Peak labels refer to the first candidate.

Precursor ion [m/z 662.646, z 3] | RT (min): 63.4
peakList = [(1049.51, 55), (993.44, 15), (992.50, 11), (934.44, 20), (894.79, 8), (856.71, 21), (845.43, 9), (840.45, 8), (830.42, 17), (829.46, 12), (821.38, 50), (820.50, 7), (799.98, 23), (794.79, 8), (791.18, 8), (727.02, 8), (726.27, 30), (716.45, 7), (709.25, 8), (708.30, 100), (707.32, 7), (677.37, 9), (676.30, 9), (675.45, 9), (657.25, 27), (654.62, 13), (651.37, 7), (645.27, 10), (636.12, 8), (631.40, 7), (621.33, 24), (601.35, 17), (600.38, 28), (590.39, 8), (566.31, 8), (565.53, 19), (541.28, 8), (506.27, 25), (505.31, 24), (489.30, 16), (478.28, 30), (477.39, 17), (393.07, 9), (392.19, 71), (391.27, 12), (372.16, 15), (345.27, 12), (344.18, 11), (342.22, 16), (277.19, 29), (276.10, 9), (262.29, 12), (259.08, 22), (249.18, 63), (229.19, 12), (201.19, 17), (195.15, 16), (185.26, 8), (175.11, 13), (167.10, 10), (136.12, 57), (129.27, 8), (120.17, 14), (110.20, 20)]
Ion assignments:
m/z 110.20: Imm-H
m/z 120.17: Imm-F
m/z 136.12: Imm-Y
m/z 175.11: y1
m/z 259.08: b2-NH3
m/z 276.10: b2
m/z 345.27: y3
m/z 372.16: b3-NH3
m/z 565.53: y10++
m/z 600.38: y6
m/z 675.45: y12++
m/z 676.30: b6-H2O
m/z 726.27: y13++
m/z 821.38: b14++
m/z 829.46: y8
m/z 840.45: b7-NH3
m/z 992.50: y9
Assignment: QM[Oxidation]LFTGYHYNDGPTAVR
Chance of being right: 0.99
Modifications: oxidation on M2 | Formula: C88H128N24O27S | Backbone bonds with an ion: 9 of 16 | Observed mass: 1984.916 Da | Order not fixed by the main ion series: Q1-M2, L3-F4, G6-Y7, N10-D11, G12-T14, A15-V16

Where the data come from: The analysed material came from Salmonella phage SPN3US. Sample conditions: material: cells; medium: M9CA medium with glucose. Digested with trypsin. Source instrument: Orbitrap Fusion Lumos. Fragment masses are of low resolution, good to about 0.5 m/z.